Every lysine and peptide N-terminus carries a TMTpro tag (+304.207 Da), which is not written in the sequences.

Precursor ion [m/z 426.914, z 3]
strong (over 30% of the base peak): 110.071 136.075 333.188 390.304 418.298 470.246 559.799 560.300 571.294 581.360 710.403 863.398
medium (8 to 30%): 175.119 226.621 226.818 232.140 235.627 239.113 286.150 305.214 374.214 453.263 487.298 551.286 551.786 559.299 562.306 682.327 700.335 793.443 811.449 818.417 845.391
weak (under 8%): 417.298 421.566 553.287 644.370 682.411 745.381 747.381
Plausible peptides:
- RAEMLAQR: 90%
Formula: C47[13C]7H96N16[15N]2O15S; Calculated mass: 1277.7199 Da; Bonds covered: 5 of 7; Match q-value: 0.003; Precursor neutral mass: 1277.720 Da
What each peak is: y1 = 175.119, y2-NH3 = 286.150, intact tag = 305.214, y3 = 374.214, b5^2 = 453.263, y4 = 487.298, b3-NH3 = 644.370, y6 = 747.381, y7 = 818.417
Looks chimeric with: IYETHTGR (3+, m/z 427.57): y2 = 232.140, y3 = 333.188, y4 = 470.246, y5 = 571.294, b2 = 581.360, y6 = 700.335, b3 = 710.403, b4 = 811.449, y7 = 863.398

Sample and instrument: For digestion, trypsin was used. Mass spectrometer used: Orbitrap Fusion Lumos.